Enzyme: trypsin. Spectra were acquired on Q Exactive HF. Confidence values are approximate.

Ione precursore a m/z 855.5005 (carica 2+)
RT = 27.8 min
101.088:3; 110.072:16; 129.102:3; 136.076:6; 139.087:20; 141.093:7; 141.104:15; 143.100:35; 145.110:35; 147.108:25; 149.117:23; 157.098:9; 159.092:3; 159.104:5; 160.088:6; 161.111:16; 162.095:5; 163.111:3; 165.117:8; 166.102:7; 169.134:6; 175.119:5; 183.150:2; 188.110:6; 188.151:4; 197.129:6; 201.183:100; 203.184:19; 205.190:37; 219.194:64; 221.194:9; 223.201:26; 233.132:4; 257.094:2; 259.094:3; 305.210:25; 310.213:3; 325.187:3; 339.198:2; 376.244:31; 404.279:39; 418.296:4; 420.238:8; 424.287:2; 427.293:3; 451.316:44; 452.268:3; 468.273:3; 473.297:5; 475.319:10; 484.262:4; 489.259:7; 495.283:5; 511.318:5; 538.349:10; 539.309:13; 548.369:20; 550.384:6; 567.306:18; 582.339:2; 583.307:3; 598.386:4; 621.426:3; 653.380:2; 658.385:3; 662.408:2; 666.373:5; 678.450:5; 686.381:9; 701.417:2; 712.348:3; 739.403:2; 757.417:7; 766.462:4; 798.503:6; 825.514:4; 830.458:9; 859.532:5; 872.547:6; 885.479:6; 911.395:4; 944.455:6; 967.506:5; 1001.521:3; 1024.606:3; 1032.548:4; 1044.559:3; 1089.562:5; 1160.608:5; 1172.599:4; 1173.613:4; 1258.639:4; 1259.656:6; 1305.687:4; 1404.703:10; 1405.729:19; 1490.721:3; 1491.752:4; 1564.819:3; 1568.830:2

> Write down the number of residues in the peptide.
Peptide length = 10 residues.

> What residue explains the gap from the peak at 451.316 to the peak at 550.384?
Spacing 99.068 -> valine (V), residue mass 99.068.

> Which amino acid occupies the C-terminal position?
Lysine, K.

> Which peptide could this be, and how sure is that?
- (+304.21)-AYFAQFGAVK(+304.21) (probable, 90%)

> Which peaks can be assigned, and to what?
imm. Y (136.076) | intact tag (305.210) | b1 (376.244) | y1 (451.316) | a2 (511.318) | b2 (539.309) | y2 (550.384) | y3 (621.426) | a3 (658.385) | y4 (678.450) | b3 (686.381) | b4-H2O (739.403) | b4 (757.417) | y5 (825.514) | b5 (885.479) | y7 (1024.606) | b6 (1032.548) | b7 (1089.562) | b8 (1160.608) | b9 (1259.656)
Likely also present: (+304.21)-VAPEEHPVLLTEAPLNPK(+304.21)/3 at m/z 854.83, with b2 (475.319) | y2 (548.369) | y3 (662.408) | b5 (830.458) | y5 (872.547) | b6 (967.506)